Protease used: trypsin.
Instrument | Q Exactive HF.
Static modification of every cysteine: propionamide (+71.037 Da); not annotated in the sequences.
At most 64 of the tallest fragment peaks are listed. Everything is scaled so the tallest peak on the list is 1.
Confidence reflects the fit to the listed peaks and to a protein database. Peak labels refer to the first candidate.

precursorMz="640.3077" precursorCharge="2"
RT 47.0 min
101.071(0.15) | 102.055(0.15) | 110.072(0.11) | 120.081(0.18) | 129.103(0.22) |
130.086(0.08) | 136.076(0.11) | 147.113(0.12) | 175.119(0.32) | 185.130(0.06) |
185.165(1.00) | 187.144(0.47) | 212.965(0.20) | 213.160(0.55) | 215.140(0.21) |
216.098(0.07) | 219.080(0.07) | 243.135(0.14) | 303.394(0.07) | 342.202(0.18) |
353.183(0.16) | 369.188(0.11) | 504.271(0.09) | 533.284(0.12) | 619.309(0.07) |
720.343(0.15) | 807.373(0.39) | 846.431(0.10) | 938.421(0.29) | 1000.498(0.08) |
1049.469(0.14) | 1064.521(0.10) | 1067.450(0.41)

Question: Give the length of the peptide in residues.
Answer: The peptide is 11 residues long.

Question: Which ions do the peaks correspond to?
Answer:
102.055  E immonium
129.103  y1-H2O
130.086  y1-NH3
147.113  y1
185.165  a2
213.160  b2
215.140  int LE-CO
219.080  int MS
243.135  int LE
342.202  b3
504.271  y4
720.343  y6
807.373  y7
938.421  y8
1067.450  y9

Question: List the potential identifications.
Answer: VLEMSSEDLEK
Reliability: near certain

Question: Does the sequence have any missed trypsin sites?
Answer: Count: 0.